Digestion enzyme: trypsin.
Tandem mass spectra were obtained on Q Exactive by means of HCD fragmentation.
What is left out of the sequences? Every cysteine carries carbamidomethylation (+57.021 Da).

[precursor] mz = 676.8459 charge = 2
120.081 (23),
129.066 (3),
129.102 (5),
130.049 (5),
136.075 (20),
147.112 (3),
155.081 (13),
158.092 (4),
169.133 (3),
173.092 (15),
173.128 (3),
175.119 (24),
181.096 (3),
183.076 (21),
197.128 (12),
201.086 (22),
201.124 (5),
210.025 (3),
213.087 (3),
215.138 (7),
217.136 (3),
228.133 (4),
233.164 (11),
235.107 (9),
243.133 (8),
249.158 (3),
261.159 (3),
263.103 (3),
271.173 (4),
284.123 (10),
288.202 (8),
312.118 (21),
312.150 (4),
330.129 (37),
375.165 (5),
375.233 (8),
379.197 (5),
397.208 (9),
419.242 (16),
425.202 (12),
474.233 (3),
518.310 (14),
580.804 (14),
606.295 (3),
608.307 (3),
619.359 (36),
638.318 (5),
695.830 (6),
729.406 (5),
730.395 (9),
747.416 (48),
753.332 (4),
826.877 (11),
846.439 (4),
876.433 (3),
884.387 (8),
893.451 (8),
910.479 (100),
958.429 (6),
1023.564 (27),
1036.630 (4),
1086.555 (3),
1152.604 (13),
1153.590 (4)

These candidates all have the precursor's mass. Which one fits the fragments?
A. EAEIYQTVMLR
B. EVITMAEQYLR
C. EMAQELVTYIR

A, namely EAEIYQTVMLR. Matched b and y fragment ions: 11 for A, 2 for B and 2 for C.

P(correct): 0.99
Assigned peaks: 136.08 imm(Y), 158.09 y1-NH3, 173.09 a2, 173.13 int TV-CO, 175.12 y1, 183.08 b2-H2O, 201.09 b2, 201.12 int TV, 215.14 int EI-CO, 243.13 int EI, 271.17 y2-NH3, 288.20 y2, 312.12 b3-H2O, 330.13 b3, 419.24 y3, 425.20 b4-H2O, 518.31 y4, 619.36 y5, 729.41 y6-H2O, 730.40 y6-NH3, 747.42 y6, 893.45 y7-NH3, 910.48 y7, 1023.56 y8, 1152.60 y9